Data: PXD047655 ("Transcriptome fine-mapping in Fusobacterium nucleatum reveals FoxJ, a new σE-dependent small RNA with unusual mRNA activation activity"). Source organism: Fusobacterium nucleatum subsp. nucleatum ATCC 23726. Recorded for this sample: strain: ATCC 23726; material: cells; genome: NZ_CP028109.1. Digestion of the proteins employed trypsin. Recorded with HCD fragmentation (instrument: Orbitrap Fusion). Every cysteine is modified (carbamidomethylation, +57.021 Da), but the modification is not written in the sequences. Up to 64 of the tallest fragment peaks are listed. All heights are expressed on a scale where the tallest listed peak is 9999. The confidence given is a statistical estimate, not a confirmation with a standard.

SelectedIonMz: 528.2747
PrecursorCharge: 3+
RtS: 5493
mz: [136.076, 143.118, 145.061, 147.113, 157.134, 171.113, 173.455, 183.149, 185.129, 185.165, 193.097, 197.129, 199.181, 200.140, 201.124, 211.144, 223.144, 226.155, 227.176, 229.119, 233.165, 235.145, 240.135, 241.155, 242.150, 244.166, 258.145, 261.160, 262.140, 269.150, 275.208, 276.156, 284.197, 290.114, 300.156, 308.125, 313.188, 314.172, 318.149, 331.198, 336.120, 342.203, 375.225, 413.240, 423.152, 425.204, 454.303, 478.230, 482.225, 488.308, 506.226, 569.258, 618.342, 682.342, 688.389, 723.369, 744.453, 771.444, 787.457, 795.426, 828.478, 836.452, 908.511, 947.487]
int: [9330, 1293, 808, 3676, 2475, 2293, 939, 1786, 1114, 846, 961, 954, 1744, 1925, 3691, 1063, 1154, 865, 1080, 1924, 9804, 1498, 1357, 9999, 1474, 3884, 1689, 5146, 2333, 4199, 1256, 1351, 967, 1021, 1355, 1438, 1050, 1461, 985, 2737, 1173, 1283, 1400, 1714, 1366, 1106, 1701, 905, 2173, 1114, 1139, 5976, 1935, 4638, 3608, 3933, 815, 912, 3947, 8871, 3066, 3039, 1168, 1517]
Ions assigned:
147.113,y1
275.208,y2
723.369,y6
836.452,y7
336.120,b3
506.226,b5
947.487,y8-NH3
145.061,a2
308.125,a3
478.230,a5
136.076,Imm-Y
Plausible peptides: {"DGYVALQLGFDEKK": "probable, 90%"}
Mods: none; Calculated mass: 1581.8039 Da; Bond coverage: 6 of 13; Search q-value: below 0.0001; Protein match: Large ribosomal subunit protein uL3 (rplC, Q8RIF5); Taxon: Fusobacterium nucleatum; Measured neutral mass: 1581.802 Da; Residues the ladder does not order: D1-Y3, V4-A5, L6-Q7, G9-E12
Another precursor seems to contribute: FLLLSGYDK [z=2] - b2 261.160, y2 262.140, y3 425.204, y4 482.225, y5 569.258, y6 682.342, y7 795.426, y8 908.511